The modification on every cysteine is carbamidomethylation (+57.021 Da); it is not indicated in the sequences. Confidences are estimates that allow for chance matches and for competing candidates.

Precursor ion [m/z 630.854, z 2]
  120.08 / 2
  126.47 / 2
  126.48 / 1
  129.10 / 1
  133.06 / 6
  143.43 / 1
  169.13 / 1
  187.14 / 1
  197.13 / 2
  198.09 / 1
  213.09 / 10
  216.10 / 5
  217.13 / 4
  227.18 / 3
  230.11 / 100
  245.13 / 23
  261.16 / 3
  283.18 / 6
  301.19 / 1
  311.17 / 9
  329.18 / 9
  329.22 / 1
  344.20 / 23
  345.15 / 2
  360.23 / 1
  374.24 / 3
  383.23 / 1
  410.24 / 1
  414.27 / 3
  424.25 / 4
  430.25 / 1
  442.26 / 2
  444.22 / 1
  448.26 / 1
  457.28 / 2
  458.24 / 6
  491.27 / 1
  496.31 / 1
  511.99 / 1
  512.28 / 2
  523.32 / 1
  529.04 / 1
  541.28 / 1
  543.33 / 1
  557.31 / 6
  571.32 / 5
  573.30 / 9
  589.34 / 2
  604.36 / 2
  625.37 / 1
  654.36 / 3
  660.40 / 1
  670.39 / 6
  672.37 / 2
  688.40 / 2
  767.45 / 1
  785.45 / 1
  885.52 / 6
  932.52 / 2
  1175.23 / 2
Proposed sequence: GGTILFVPFVPN
Certainty: very high
Bond coverage: 9 of 11
Organism: Sordaria macrospora
Specificity: one end was not made by the enzyme
Stretches of unproven order: G1-T3
Assigned peaks:
y2	230.11
int. FVP	344.20
int. PF	245.13
y2-NH3	213.09
b4	329.18
b4-H2O	311.17
y5	573.30
y4-H2O	458.24
b7-H2O	670.39
y1	133.06
b6-H2O	571.32
b3	216.10
b5-H2O	424.25
int. PF-CO	217.13
int. IL	227.18
int. LF	261.16
a5	414.27
int. ILF	374.24
b6	589.34
y6	672.37
int. VP	197.13
immonium F	120.08
b7	688.40
b5	442.26
int. LFVP	457.28
b9	932.52
b8-H2O	767.45
b8	785.45
int. LFV	360.23
int. VP-CO	169.13
int. FVPF	491.27
a4	301.19
b3-H2O	198.09

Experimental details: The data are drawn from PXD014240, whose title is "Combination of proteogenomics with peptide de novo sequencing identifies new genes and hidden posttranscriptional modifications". Origin (species): Sordaria macrospora. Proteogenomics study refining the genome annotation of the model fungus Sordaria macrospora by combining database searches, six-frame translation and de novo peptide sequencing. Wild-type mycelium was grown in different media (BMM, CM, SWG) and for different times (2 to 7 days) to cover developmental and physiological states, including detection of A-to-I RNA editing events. Recorded for this sample: strain: R19027 (wild type); genotype: wild type; genome: PRJNA391581; material: mycelium; time: 7 days; medium: BMM liquid medium; method: trypsin digestion, pH 8. The protease here was trypsin.